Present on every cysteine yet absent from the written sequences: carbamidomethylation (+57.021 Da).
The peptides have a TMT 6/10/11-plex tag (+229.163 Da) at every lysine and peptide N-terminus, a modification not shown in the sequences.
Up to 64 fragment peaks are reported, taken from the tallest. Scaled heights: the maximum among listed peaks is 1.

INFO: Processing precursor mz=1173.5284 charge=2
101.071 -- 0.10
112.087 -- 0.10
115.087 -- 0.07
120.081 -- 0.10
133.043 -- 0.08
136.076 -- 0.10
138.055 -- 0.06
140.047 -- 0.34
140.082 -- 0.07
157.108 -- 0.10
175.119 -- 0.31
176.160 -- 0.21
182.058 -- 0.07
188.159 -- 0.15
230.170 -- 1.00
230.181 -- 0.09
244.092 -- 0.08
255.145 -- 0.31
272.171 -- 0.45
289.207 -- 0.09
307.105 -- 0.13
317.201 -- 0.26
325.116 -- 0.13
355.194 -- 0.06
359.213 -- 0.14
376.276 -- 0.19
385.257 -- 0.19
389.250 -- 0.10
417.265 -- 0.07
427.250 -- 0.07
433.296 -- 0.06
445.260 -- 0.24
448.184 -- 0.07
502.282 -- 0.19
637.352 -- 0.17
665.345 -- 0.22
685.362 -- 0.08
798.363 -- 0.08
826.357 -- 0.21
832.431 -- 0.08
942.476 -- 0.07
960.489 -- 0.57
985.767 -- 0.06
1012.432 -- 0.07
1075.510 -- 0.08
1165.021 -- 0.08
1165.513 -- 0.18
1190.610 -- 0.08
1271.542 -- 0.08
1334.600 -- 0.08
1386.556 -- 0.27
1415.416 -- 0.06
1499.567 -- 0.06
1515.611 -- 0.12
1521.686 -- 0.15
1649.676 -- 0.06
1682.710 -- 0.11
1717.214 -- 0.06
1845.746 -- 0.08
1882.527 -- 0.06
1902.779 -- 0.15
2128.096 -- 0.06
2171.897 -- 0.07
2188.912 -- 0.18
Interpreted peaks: none
Best candidate: no peptide assigned
Precursor neutral mass: 2345.042 Da

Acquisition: This one is from Nematostella vectensis. Sample details: material: decellularized mesoglea (extracellular matrix). Protein digestion was performed with trypsin. Spectrometer: Q Exactive.